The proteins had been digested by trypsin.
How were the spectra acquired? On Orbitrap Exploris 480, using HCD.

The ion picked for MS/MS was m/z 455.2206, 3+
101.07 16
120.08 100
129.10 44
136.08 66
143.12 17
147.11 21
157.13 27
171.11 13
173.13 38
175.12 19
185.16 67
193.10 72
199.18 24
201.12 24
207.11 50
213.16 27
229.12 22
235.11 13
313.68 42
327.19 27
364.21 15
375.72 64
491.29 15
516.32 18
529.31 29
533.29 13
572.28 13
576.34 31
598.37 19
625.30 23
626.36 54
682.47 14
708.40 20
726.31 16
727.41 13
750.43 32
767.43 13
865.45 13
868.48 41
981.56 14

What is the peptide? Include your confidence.
GYFMDPHEVLR
Posterior probability: 99%
Competing matches: -

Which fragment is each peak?
120.08 is immonium F; 193.10 is a2+; 136.08 is immonium Y; 375.72 is y6++; 750.43 is y6+; 327.19 is y5++; 175.12 is y1+; 516.32 is y4+; 572.28 is y9++; 865.45 is y7+
Likely interfering peptide: SFKDFLQLDTPPEKR [z=4] - 529.31 is y4+; 625.30 is b5+; 626.36 is y5+; 727.41 is y6+